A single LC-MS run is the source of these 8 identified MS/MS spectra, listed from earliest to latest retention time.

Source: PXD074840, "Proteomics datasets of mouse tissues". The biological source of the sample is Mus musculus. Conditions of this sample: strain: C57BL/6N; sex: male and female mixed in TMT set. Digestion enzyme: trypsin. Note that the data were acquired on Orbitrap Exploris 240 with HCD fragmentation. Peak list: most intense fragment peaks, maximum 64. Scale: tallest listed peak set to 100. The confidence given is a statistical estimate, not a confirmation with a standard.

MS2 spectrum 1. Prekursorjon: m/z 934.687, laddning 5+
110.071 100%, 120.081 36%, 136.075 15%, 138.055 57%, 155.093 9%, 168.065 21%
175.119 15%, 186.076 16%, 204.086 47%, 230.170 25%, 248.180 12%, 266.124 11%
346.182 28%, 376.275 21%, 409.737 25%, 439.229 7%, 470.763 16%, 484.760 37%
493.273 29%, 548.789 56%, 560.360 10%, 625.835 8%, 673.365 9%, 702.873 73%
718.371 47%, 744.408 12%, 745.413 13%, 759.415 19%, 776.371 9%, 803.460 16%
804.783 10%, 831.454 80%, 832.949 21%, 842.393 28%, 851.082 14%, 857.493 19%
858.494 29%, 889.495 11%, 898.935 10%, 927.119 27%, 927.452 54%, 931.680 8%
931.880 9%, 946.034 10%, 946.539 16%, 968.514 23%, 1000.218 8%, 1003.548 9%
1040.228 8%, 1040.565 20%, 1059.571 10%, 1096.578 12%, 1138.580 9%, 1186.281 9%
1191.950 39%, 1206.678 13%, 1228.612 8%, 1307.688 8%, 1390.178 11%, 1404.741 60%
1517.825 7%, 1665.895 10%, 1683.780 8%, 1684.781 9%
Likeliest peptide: (+229.16)-TSWNIHQPGEGDVREEALSTGGLDLIFLPGLGFDK(+229.16)DGNR 90%
Intensity explained: 65%
Ions assigned:
imm H: 110.071
b5+: 831.454
y11++: 702.873
y11+: 1404.741
b7++: 548.789
b24+++ isotope: 927.452
b4+: 718.371
y32+++: 1191.950
b6++: 484.760
imm F: 120.081
y3+: 346.182
b24+++: 927.119
tag ion: 230.170
y5++: 409.737
b6+: 968.514
y13++: 832.949
y27+++ isotope: 1040.565
y12++: 759.415
a5+: 803.460
y15++ isotope: 946.539
y1+: 175.119
b22+++: 851.082
b7+: 1096.578
y14++: 889.495
b24++: 1390.178
HQ internal: 266.124
y15++: 946.034
b12++: 776.371
y16++: 1003.548
y10+: 1307.688
y27+++: 1040.228
y12+: 1517.825

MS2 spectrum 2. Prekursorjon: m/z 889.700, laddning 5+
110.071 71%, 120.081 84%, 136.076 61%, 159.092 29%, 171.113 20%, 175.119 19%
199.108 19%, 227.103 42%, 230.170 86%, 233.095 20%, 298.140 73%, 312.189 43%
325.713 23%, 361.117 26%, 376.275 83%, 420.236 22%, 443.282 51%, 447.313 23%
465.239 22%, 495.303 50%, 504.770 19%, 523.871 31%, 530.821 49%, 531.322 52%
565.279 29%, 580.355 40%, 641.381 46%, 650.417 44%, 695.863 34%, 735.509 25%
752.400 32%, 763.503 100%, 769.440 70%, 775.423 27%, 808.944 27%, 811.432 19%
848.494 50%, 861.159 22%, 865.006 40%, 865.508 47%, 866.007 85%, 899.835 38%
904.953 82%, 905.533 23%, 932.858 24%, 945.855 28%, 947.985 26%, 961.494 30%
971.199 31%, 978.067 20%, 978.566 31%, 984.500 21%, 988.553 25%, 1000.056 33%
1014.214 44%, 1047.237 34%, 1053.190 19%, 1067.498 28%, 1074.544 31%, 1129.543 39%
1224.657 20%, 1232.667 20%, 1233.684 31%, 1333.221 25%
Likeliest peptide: (+229.16)-LHLGIPEAVFVEDVDSFMK(+229.16)QPGNETADTVLK(+229.16)K(+229.16) 90%
Intensity explained: 37% | Taxon: Mus musculus
Ions assigned:
b5+: 763.503
tag ion: 230.170
y12++: 866.007
imm F: 120.081
y1+: 376.275
PEA internal: 298.140
imm H: 110.071
b8++ isotope: 531.322
b7++: 495.303
b8++: 530.821
b4+: 650.417
b9++: 580.355
y5++: 523.871
a5+: 735.509
b4++: 325.713
y17+++: 861.159

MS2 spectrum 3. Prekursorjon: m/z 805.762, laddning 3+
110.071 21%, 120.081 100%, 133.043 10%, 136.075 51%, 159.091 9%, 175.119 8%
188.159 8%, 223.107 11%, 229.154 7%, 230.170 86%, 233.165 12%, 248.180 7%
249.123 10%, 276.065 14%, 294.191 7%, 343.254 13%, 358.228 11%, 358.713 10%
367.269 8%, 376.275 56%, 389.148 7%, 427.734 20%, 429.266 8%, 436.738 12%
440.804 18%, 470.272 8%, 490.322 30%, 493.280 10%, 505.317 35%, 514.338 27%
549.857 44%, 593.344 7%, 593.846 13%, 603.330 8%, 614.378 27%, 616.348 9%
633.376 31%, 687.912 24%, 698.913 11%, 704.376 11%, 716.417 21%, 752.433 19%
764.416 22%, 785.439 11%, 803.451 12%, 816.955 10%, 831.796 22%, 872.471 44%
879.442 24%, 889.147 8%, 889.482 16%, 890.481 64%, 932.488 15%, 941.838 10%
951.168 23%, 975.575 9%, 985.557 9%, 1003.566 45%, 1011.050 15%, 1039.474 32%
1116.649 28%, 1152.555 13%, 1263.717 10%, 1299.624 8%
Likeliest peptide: (+229.16)-IFPESSILFLC(+57.02)DMQEK(+229.16) 99%
Intensity explained: 57% | Taxon: Mus musculus
Ions assigned:
imm F: 120.081
tag ion: 230.170
b6+: 890.481
y1+: 376.275
b7+: 1003.566
b6-H2O+: 872.471
y2+: 505.317
y6+: 1039.474
y3+: 633.376
b2+: 490.322
b8+: 1116.649
y5+: 879.442
y4+: 764.416
b4+: 716.417
C(+57.02)D internal: 276.065
y7+: 1152.555
b1+: 343.254
b5+: 803.451
b5-H2O+: 785.439
imm C(cam): 133.043
b9+: 1263.717
b7-H2O+: 985.557
a7+: 975.575
y3-NH3+: 616.348
y8+: 1299.624
LC(+57.02)D internal: 389.148

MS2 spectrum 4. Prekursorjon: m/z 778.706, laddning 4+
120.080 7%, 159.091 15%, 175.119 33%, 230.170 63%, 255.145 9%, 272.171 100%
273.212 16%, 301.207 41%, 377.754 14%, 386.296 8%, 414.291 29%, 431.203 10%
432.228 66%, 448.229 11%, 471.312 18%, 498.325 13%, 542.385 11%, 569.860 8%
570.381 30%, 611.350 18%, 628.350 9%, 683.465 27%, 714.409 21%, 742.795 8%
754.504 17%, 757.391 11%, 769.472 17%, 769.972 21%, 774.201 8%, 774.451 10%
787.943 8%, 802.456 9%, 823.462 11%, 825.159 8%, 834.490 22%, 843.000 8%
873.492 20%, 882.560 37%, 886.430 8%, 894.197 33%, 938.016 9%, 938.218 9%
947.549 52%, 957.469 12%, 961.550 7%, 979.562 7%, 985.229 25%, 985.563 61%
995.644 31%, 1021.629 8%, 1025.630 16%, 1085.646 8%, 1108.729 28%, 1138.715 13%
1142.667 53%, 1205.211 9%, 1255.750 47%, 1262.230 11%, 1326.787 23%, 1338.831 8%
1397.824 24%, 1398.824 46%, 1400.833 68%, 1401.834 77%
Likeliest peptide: (+229.16)-SDPVEEAIK(+229.16)FAQTVIGK(+229.16)PIEPR 99%
Intensity explained: 42% | Taxon: Mus musculus
Ions assigned:
y2+: 272.171
b2+: 432.228
tag ion: 230.170
b20+++: 947.549
y1+: 175.119
y20+++: 894.197
b17+++: 834.490
y12++ isotope: 769.972
b9++: 714.409
y5+: 611.350
y12++: 769.472
y7+: 1025.630
y8+: 1138.715
b7+: 957.469
b5+: 757.391
AIK(+229.16) internal: 542.385
b11++: 823.462
precursor-NH3++++: 774.451
b13++: 938.016
b4+: 628.350
y2-NH3+: 255.145
b6+: 886.430
y16+++: 742.795
y13++: 843.000
b10++: 787.943
y14++: 1021.629
y10+: 1338.831
y8++: 569.860
precursor-H2O++++: 774.201
imm F: 120.080
Probably mixed in: (+229.16)-ALGVLAQLIWSR, 2+, precursor 778.48. Ions: b2+ 414.291, y3+ 448.229, b3+ 471.312, b4+ 570.381, b5+ 683.465, b6+ 754.504, y6+ 802.456, y7+ 873.492, b7+ 882.560, b8+ 995.644, y9+ 1085.646, b9+ 1108.729, y10+ 1142.667, y11+ 1255.750

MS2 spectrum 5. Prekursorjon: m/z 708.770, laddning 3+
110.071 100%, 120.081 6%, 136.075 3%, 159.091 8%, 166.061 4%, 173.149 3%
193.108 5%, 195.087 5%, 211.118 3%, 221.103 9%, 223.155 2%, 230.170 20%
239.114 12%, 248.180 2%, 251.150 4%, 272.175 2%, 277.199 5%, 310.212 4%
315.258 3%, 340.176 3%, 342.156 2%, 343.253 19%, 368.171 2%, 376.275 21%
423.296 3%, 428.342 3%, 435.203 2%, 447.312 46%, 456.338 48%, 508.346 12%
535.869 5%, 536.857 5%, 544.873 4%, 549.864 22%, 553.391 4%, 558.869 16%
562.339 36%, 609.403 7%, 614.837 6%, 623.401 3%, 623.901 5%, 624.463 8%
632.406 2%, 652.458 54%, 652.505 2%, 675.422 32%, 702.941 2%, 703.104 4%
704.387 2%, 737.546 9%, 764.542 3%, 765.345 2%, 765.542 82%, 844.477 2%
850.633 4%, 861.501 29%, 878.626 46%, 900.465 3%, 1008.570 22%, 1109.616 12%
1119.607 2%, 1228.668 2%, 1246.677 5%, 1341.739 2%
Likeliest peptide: (+229.16)-LLPVLIHTFWIDAK(+229.16) 99%
Intensity explained: 90% | Taxon: Mus musculus
Ions assigned:
imm H: 110.071
b5+: 765.542
b4+: 652.458
b2+: 456.338
y2+: 447.312
b6+: 878.626
y3+: 562.339
y4+: 675.422
y5+: 861.501
b8-H2O++: 549.864
y6+: 1008.570
y1+: 376.275
tag ion: 230.170
b1+: 343.253
b8++: 558.869
HT internal: 239.114
y7+: 1109.616
b7++: 508.346
HT-H2O internal: 221.103
a5+: 737.546
imm W: 159.091
a4+: 624.463
imm F: 120.081
y8-H2O++: 614.837
y8+: 1246.677
IH internal: 251.150
a6+: 850.633
LPV internal: 310.212
b3+: 553.391
a1+: 315.258
LPVL internal: 423.296
b9-H2O++: 623.401
a2+: 428.342
HT-CO internal: 211.118
b9++: 632.406
IH-CO internal: 223.155
y8-H2O+: 1228.668
y9-H2O+: 1341.739
TFW internal: 435.203
y5-NH3+: 844.477

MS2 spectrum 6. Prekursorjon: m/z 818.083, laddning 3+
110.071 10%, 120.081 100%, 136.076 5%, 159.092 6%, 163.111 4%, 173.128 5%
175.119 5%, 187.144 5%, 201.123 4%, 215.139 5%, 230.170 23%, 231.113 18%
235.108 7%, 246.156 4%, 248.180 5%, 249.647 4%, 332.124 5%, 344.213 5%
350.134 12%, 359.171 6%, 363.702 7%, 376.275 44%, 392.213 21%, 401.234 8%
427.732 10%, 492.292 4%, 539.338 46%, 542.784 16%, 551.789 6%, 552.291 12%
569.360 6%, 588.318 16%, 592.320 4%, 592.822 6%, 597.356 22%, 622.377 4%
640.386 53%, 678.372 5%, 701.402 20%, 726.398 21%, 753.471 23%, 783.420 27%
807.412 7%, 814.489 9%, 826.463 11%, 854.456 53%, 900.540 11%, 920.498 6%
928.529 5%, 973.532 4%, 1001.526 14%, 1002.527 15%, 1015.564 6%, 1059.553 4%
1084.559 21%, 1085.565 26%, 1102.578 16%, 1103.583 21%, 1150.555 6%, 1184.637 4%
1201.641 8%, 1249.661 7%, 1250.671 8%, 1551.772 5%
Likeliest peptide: (+229.16)-ETQILNC(+57.02)TLDDIEWFVAR 99%
Intensity explained: 24% | Taxon: Mus musculus
Ions assigned:
imm F: 120.081
tag ion: 230.170
b4+: 701.402
b3+: 588.318
b5+: 814.489
y6+: 807.412
y9+: 1150.555
imm W: 159.092
y7+: 920.498
y5+: 678.372
b6+: 928.529
y1+: 175.119
y2+: 246.156
y4+: 492.292
Probably mixed in: (+229.16)-NGPVEGAFTVFSDFLTYK(+229.16), 3+, precursor 817.44. Ions: y1+ 376.275, b2+ 401.234, y2+ 539.338, b4+ 597.356, y3+ 640.386, b5+ 726.398, y4+ 753.471, b6+ 783.420, b7+ 854.456, y5+ 900.540, b8+ 1001.526, y6+ 1015.564, b9+ 1102.578, b10+ 1201.641, y8+ 1249.661

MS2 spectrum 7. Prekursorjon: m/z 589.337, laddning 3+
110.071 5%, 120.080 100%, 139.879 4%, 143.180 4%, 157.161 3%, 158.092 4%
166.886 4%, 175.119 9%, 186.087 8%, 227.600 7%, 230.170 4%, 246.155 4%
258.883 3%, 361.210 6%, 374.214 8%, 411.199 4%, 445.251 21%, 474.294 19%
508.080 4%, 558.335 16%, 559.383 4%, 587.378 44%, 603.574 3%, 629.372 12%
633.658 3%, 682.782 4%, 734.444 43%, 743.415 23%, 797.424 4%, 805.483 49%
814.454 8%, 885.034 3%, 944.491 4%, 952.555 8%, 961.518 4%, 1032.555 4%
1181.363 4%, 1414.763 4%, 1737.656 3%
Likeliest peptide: (+229.16)-MLLFAFANALAQAR 99%
Intensity explained: 87% | Taxon: Mus musculus
Ions assigned:
imm F: 120.080
b5+: 805.483
b3+: 587.378
b4+: 734.444
y7+: 743.415
y4+: 445.251
b2+: 474.294
y5+: 558.335
y6+: 629.372
y1+: 175.119
AN internal: 186.087
b6+: 952.555
y3+: 374.214
y8+: 814.454
b1+: 361.210
y1-NH3+: 158.092
y8-NH3+: 797.424
tag ion: 230.170
y2+: 246.155
a3+: 559.383
y10+: 1032.555
y9+: 961.518
y9-NH3+: 944.491

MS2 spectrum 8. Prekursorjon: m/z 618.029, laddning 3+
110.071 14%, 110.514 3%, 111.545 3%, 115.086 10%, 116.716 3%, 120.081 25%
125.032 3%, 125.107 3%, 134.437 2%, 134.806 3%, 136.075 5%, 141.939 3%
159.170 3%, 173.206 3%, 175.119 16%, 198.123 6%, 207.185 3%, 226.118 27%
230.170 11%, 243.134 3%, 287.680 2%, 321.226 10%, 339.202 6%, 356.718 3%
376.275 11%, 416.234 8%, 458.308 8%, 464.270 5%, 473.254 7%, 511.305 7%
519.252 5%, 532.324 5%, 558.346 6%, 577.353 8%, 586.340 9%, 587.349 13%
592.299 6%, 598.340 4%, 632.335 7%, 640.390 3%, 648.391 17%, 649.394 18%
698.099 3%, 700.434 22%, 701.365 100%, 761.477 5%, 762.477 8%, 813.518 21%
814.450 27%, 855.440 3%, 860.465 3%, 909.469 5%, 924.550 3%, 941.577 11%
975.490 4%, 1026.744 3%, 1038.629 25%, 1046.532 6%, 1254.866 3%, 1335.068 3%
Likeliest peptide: (+229.16)-ADGLDIPQLLEAVLR 99%
Intensity explained: 59% | Taxon: Mus musculus
Ions assigned:
b5+: 701.365
PQ internal: 226.118
b6+: 814.450
y9+: 1038.629
y6+: 700.434
y7+: 813.518
y1+: 175.119
y5+: 587.349
tag ion: 230.170
y8+: 941.577
b4+: 586.340
y4+: 458.308
b2+: 416.234
y9-NH3++: 511.305
b3+: 473.254
a4+: 558.346
PQ-CO internal: 198.123
IPQ internal: 339.202
y8-NH3+: 924.550
LE internal: 243.134
Probably mixed in: (+229.16)-SFIAILDNLLTENR, 3+, precursor 616.69. Ions: b2+ 464.270, y4+ 519.252, b3+ 577.353, y5+ 632.335, b4+ 648.391, b5+ 761.477